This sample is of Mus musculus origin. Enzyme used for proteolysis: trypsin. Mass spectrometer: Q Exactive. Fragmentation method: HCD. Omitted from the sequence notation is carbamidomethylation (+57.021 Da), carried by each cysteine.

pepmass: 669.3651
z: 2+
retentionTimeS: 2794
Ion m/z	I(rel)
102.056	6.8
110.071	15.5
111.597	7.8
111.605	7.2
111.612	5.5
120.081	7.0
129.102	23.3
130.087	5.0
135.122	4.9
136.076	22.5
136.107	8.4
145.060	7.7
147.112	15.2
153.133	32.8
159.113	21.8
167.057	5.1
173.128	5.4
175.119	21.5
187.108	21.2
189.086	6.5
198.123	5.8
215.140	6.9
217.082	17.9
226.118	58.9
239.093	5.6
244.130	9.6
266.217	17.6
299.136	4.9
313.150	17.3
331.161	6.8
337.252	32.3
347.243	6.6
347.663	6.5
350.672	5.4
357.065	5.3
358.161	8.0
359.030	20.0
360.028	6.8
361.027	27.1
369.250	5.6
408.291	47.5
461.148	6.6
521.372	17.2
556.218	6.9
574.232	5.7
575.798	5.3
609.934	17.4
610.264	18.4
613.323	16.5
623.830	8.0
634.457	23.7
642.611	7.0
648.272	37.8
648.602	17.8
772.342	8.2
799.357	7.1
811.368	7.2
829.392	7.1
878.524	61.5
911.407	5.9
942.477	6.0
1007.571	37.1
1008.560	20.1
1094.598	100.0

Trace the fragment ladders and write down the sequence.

The 2+ precursor ion, m/z 669.3651, has neutral mass 1336.716 Da.

y ions: C-terminus first, starting mass water plus a proton (19.018):
y1 153.133: +134.115 = K(+6.02)
y2 266.217: +113.084 = L/I
y3 337.252: +71.035 = A
y4 408.291: +71.039 = A
y5 521.372: +113.081 = L/I
y6 634.457: +113.085 = L/I
y8 878.524: +244.067 = a gap that could be D + E
y9 1007.571: +129.047 = E
y10 1094.598: +87.027 = S
Remainder from the last y ion to MH+: 243.12 = a gap that could be D + K, or R + S

For the b series, read from the N-terminus and start from a proton (1.007):
b2 145.060: +144.053 = a gap that could be G + S
b3 244.130: +99.070 = V
b4 331.161: +87.031 = S

Sequence with mass gaps: {144.053}VSE{244.067}LLAALK(+6). Mass does not tell L from I, so L stands for either.

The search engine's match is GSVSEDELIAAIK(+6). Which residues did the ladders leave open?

- GS: calculated 144.053, observed 144.053
- DE: calculated 244.070, observed 244.067
The whole peptide comes to 1336.718 Da, against 1336.716 measured.

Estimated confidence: almost certain, 99%
Matched peaks:
153.133,y1+
266.217,y2+
337.252,y3+
408.291,y4+
521.372,y5+
634.457,y6+
878.524,y8+
1007.571,y9+
1094.598,y10+
145.060,b2+
244.130,b3+
331.161,b4+
135.122,y1-H2O+
136.107,y1-NH3+
226.118,b3-H2O+
313.150,b4-H2O+
799.357,b8-H2O+
159.113,int SV-CO
187.108,int SV
189.086,int SE-CO
217.082,int SE
358.161,int DEL
369.250,int LIAA
461.148,int SEDE
102.056,E immonium